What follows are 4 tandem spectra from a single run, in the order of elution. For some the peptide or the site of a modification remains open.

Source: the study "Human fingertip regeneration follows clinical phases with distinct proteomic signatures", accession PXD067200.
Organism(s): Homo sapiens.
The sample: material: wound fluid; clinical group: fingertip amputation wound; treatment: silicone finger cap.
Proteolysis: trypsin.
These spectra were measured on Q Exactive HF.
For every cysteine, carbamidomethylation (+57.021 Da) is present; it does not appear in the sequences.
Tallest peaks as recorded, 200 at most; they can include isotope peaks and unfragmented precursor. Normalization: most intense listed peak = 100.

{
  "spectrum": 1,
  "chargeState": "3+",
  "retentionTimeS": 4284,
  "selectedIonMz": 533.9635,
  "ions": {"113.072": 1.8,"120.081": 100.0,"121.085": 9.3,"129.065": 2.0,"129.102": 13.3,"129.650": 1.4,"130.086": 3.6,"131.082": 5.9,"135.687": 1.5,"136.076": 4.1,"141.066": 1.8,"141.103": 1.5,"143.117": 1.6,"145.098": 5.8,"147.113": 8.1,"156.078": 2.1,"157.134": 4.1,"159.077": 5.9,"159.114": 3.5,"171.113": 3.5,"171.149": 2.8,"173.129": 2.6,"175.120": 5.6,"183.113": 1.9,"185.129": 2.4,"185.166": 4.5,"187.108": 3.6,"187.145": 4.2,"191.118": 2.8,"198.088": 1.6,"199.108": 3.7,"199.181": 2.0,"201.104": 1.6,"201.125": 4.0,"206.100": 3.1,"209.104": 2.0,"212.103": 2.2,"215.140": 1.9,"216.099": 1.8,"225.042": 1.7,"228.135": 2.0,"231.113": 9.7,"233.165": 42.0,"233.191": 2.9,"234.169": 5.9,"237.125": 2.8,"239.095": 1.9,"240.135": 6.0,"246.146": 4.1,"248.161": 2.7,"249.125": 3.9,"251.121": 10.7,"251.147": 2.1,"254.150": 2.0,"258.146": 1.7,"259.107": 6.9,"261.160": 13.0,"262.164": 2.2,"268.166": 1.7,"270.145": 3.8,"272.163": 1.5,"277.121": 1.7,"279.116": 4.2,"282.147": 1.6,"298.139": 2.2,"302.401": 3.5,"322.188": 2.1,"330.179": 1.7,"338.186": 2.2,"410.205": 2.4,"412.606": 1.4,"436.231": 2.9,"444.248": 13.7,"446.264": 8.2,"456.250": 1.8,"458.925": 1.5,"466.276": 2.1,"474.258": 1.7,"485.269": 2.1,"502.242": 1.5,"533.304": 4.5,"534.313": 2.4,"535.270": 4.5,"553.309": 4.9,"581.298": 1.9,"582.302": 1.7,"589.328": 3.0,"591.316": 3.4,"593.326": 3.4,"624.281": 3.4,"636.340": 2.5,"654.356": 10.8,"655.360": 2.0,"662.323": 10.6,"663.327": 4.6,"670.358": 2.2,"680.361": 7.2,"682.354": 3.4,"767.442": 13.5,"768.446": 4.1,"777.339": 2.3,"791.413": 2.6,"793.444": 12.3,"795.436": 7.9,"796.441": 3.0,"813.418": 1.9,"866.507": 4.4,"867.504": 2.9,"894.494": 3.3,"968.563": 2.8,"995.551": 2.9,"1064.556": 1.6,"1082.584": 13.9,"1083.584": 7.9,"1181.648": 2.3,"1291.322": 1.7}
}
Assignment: FLASVST[+27.9949]VLTSKYR
Certainty: 80%
Next best: FLASVS[+27.9949]TVLTSKYR (10%)
Ions assigned (top candidate):
120.081,F immonium
233.165,a2+
1082.584,y9+
767.442,y6+
261.160,b2+
654.356,y5+
121.085,F immonium 13C
1083.584,y9+ 13C
240.135,internal-ASV-H2O
131.082,internal-AS-CO
159.077,internal-AS
234.169,a2+ 13C
175.120,y1+
553.309,y4+
866.507,y7+
187.145,internal-LT-CO
157.134,internal-LA-CO
768.446,y6+ 13C
136.076,Y immonium
187.108,internal-SV
159.114,internal-SV-CO
995.551,y8+
867.504,y7+ 13C
636.340,y5-H2O+
185.129,internal-LA
1181.648,y10+
262.164,b2+ 13C
338.186,y2+
670.358,y12++
466.276,y3+
254.150,internal-LAS-H2O
655.360,y5+ 13C
215.140,internal-LT
141.066,internal-AS-H2O
258.146,internal-ASV
272.163,internal-LAS

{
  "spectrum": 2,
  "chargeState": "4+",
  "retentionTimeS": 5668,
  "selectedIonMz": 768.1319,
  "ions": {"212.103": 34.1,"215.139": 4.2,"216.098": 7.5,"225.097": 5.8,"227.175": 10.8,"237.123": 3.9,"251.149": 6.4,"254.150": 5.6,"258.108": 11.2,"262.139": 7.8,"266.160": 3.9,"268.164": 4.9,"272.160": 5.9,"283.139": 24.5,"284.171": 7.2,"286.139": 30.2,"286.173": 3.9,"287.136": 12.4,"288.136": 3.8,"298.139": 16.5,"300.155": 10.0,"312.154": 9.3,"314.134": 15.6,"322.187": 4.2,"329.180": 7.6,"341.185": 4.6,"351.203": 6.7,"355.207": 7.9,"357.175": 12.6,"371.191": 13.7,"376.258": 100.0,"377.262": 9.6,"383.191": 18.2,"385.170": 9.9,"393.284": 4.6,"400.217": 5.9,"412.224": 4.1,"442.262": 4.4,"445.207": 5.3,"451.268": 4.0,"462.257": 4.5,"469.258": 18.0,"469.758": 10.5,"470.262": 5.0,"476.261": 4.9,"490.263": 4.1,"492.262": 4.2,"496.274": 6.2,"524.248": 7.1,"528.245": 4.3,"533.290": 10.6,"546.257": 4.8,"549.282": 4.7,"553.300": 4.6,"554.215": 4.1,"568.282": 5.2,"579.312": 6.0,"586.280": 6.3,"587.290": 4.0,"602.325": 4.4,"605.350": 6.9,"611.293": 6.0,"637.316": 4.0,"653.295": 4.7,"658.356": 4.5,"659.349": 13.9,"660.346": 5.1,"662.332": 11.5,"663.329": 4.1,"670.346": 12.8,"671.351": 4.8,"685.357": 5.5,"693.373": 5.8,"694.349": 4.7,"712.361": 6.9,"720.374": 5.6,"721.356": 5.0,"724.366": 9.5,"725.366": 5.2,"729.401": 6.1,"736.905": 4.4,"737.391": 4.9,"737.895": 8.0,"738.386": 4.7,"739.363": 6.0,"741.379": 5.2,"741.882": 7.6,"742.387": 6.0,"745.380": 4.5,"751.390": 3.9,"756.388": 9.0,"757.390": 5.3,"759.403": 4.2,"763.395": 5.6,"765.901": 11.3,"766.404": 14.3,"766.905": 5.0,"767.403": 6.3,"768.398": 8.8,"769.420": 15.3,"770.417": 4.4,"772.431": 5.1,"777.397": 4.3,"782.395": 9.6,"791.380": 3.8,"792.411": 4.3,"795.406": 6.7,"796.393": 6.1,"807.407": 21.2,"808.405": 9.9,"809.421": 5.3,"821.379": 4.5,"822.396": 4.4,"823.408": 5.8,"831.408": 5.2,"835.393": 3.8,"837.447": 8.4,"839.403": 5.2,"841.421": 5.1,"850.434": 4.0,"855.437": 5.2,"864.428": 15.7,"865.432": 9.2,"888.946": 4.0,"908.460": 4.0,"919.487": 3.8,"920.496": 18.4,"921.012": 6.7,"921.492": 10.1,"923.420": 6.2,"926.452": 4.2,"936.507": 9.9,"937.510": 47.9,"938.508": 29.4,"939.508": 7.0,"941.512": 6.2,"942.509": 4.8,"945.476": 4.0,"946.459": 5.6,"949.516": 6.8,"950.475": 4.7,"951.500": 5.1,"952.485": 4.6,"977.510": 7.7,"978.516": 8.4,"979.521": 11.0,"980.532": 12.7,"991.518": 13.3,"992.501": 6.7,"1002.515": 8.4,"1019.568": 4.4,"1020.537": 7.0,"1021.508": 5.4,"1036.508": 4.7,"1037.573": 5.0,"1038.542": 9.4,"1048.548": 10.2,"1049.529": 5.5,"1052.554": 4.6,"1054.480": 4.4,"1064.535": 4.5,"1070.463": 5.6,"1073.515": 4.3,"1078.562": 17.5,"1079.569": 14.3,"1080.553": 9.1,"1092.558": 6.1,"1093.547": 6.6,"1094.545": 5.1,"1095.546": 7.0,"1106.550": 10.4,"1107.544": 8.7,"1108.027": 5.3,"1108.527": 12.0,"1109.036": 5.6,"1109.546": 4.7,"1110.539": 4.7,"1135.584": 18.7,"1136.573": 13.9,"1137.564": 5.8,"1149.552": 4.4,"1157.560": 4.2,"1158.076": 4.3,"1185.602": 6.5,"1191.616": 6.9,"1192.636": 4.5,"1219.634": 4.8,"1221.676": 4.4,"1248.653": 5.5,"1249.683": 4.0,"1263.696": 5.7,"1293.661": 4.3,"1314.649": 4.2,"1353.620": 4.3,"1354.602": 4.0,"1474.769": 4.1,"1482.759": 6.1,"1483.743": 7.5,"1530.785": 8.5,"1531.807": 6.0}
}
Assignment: not identified

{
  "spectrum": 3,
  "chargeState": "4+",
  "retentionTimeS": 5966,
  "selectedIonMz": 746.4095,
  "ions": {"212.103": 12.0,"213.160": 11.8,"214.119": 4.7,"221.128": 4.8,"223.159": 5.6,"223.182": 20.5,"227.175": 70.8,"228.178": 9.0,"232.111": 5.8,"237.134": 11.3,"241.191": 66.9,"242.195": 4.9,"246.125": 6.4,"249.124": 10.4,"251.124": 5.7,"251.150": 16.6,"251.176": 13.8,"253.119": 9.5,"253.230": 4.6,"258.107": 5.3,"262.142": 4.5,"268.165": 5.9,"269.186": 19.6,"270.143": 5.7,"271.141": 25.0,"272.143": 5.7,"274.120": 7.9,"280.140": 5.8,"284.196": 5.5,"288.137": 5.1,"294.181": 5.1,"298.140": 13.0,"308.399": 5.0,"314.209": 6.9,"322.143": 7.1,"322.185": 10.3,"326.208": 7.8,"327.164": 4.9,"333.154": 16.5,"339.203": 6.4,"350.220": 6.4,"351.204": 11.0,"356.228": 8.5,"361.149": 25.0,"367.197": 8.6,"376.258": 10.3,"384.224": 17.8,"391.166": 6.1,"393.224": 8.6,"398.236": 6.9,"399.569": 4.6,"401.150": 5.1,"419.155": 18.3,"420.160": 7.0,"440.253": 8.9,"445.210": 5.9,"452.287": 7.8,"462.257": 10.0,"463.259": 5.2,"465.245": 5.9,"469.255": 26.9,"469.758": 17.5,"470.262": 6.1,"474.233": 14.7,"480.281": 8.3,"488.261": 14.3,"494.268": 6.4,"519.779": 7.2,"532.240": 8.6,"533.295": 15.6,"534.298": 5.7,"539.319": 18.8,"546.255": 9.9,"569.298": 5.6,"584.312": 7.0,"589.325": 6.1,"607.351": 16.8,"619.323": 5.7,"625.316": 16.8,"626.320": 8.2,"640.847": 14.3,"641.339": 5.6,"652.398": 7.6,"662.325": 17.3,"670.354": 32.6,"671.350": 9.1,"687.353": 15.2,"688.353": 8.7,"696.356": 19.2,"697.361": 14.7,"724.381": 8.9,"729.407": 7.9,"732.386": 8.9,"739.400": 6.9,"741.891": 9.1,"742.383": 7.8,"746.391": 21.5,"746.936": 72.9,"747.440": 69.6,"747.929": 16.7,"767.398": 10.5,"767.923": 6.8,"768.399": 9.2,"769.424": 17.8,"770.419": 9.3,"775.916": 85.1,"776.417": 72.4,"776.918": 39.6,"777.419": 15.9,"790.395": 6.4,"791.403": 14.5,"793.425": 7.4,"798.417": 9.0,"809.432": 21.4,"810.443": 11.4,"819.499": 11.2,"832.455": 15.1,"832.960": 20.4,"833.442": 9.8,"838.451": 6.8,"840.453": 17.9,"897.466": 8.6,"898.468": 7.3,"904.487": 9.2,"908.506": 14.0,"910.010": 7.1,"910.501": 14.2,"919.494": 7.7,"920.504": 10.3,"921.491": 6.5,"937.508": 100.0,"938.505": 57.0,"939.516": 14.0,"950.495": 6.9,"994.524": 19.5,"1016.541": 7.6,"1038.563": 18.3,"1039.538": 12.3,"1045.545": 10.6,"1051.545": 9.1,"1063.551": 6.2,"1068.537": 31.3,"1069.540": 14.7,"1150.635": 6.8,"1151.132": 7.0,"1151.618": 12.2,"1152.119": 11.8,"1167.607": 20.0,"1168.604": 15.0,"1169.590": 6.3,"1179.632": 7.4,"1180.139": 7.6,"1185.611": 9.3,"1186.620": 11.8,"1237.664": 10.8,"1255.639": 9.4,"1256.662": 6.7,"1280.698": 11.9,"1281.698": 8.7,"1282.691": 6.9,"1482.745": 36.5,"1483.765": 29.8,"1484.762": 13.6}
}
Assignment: unknown

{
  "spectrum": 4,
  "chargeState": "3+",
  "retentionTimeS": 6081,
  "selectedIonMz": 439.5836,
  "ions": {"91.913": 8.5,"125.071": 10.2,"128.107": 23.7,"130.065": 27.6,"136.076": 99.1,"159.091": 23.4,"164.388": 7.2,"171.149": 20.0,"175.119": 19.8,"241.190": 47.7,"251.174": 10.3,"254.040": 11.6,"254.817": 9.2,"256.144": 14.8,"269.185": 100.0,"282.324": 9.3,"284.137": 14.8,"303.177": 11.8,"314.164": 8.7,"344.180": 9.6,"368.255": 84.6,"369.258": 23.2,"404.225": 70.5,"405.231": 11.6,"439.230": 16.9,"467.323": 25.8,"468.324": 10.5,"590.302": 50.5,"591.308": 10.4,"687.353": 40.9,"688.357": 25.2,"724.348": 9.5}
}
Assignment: [+42.0106]-LLVVYPWTQR
Certainty: 85%
Ions assigned:
269.185,b2+
136.076,Y immonium
368.255,b3+
404.225,y3+
590.302,y4+
241.190,a2+
687.353,y5+
467.323,b4+
688.357,y5+ 13C
128.107,a1+
159.091,W immonium
369.258,b3+ 13C
175.119,y1+
284.137,internal-PW
256.144,internal-PW-CO
303.177,y2+
405.231,y3+ 13C
468.324,b4+ 13C
591.308,y4+ 13C
251.174,b2-H2O+
344.180,y5++